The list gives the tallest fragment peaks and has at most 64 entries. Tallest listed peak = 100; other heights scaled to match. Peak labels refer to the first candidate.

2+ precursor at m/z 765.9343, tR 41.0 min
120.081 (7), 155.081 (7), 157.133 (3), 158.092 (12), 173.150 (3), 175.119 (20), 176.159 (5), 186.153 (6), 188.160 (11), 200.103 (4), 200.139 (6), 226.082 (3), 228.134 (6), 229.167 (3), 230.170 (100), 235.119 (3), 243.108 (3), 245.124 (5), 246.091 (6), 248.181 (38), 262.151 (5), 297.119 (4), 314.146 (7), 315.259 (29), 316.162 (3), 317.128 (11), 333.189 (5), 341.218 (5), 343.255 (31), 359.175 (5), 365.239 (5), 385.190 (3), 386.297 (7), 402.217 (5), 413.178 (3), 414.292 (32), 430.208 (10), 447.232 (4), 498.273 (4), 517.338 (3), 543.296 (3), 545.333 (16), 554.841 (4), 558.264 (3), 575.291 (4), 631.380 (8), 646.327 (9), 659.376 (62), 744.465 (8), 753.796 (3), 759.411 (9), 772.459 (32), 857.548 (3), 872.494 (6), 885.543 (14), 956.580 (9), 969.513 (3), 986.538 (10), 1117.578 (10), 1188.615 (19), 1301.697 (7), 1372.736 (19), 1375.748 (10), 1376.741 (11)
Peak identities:
- y1-NH3, 158.092
- y1, 175.119
- internal AQ, 200.103
- internal NI-CO, 200.139
- internal NI, 228.134
- whole tag, 230.170
- internal QN, 243.108
- y2-NH3, 245.124
- internal MN, 246.091
- y2, 262.151
- internal AQN, 314.146
- a1, 315.259
- y3-NH3, 316.162
- internal AMN, 317.128
- y3, 333.189
- internal NIL, 341.218
- b1, 343.255
- internal MNI, 359.175
- a2, 386.297
- b2, 414.292
- y4-NH3, 430.208
- y4, 447.232
- a3, 517.338
- b3, 545.333
- y5-NH3, 558.264
- y5, 575.291
- a4, 631.380
- y6, 646.327
- b4, 659.376
- a5, 744.465
- y7, 759.411
- b5, 772.459
- a6, 857.548
- y8, 872.494
- b6, 885.543
- b7, 956.580
- y9-NH3, 969.513
- y9, 986.538
- y10, 1117.578
- y11, 1188.615
Peptide matches:
#1 [TMT6plex]-LAMNILAQNASR, probability 99%
Modifications: a TMT 6/10/11-plex tag on the N-terminus
Elemental formula: C62[13C]4H116N19[15N]O19S
Error: -0.7 ppm
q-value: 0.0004
Protein match: 1-phosphatidylinositol 4,5-bisphosphate phosphodiesterase (Plcb3, Q45QJ4)
Organism: Rattus norvegicus
Stretches of unproven order: none

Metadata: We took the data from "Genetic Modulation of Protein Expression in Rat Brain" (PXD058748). The sample material stems from Rattus norvegicus. The sample: material: whole brain. Protease: trypsin. Tandem mass spectra were obtained on Orbitrap Fusion by means of HCD fragmentation.